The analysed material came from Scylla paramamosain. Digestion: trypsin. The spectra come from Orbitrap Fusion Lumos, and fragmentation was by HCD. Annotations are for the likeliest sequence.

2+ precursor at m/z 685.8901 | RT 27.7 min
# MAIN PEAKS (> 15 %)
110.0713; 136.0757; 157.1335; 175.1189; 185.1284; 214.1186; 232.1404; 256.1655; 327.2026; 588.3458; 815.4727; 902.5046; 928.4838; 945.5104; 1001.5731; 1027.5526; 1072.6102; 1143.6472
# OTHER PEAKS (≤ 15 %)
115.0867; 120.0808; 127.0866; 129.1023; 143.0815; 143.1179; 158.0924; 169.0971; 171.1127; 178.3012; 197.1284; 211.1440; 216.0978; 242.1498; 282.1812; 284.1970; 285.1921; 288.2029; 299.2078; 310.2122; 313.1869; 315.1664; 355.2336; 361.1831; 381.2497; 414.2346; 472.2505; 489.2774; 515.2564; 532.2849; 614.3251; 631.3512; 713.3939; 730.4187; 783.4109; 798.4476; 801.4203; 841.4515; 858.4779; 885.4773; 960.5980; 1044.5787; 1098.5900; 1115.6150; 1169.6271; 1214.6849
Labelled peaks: 115.0867: internal-AA-CO, 143.0815: internal-AA, 143.1179: internal-AV-CO, 157.1335: a2, 158.0924: y1-NH3, 171.1127: internal-AV, 175.1189: y1, 185.1284: b2, 214.1186: internal-AAA, 216.0978: internal-SQ, 232.1404: y2, 242.1498: internal-AAV, 256.1655: b3, 299.2078: a4, 313.1869: internal-AAAV, 315.1664: internal-VSQ, 327.2026: b4, 361.1831: y3, 414.2346: internal-VSQV, 515.2564: y4-NH3, 532.2849: y4, 614.3251: y5-NH3, 631.3512: y5, 713.3939: y6-NH3, 730.4187: y6, 841.4515: y7-NH3, 858.4779: y7, 928.4838: y8-NH3, 945.5104: y8, 1027.5526: y9-NH3, 1044.5787: y9, 1098.5900: y10-NH3, 1115.6150: y10, 1169.6271: y11-NH3
Likeliest peptide: LAAAVSQVVK[+43.0058]EGR (prob. 0.90)
Modified residues: carbamylation on K10; Molecular formula: C58H103N19O19; Monoisotopic mass: 1369.7678 Da; Bond coverage: 11 of 12; Source protein: Protein kinase domain-containing protein (O3P69_016021, A0AAW0TAL7); Protein positions: 109-121; Taxon: Scylla paramamosain; Neutral mass: 1369.766 Da; Residues the ladder does not order: L1-A2